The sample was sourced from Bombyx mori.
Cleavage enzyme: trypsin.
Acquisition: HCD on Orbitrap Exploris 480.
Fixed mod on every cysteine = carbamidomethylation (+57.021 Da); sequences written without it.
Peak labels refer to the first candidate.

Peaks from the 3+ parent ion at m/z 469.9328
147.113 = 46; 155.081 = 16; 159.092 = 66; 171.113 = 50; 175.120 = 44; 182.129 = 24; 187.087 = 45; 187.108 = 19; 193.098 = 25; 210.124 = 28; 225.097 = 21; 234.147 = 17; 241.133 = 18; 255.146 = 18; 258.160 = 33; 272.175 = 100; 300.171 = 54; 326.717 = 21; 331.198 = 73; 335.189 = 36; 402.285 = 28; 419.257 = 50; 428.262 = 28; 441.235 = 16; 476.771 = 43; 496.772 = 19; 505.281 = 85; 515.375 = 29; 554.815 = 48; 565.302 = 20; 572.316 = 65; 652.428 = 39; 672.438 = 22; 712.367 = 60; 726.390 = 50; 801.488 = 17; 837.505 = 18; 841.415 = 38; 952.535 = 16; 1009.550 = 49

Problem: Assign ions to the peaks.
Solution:
147.113	y1
402.285	y3
652.428	y5
326.717	y5^2
952.535	y8
476.771	y8^2
1009.550	y9
505.281	y9^2
554.815	y10^2
300.171	b2
496.772	y9-NH3^2
272.175	a2
159.092	Imm-W

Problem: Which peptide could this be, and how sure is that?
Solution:
  LWVGNGEHIVRK (prob. 99%)

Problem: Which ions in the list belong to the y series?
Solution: y1, y3, y5, y8, y9 and y10.

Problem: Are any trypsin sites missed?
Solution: It contains 1, located after R11.